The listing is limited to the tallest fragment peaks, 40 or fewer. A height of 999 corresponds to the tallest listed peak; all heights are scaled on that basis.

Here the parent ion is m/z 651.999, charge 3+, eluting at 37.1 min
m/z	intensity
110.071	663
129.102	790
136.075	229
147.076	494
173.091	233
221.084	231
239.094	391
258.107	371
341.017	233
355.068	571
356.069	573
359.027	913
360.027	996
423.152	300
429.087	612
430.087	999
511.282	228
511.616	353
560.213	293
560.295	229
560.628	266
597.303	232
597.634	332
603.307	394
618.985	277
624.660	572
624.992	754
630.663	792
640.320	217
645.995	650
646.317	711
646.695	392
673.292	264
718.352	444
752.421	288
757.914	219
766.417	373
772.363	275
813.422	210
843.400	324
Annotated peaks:
- 147.076: y1
- 423.152: y3
- 560.213: y4
- 673.292: y5
- 772.363: y6
- 843.400: y7
- 813.422: y13++
- 766.417: b13++
- 258.107: y2-H2O
- 173.091: a2
- 630.663: prec-CH4SO+++
- 645.995: prec-H2O+++
- 646.317: prec-NH3+++
- 110.071: immonium H
Candidate: EAQKRELQQAVLHM[Oxidation]EQ 90%
Modified residues: oxidation on M14 | Molecular formula: C81H136N26O28S | Explained intensity: 34% | Bonds covered: 7 of 15 | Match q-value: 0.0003 | Protein: Nucleobindin-1 (NUCB1, Q02818) | Protein positions: 383-398 | Observed mass: 1952.975 Da | Order taken from the database: E1-Q3, K4-Q9, M14-E15

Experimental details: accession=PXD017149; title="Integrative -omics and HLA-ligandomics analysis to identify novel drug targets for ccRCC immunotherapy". The material is from Homo sapiens. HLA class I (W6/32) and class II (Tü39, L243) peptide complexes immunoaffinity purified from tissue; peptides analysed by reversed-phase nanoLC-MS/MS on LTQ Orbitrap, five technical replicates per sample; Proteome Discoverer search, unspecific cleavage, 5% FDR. Sample conditions: material: tumor tissue; clinical group: clear cell renal cell carcinoma; extract: HLA class II peptides (Tü39 and L243 immunoprecipitation). Prep note: protease digestion skipped. The mass spectrometer used was LTQ Orbitrap, with HCD as the fragmentation method.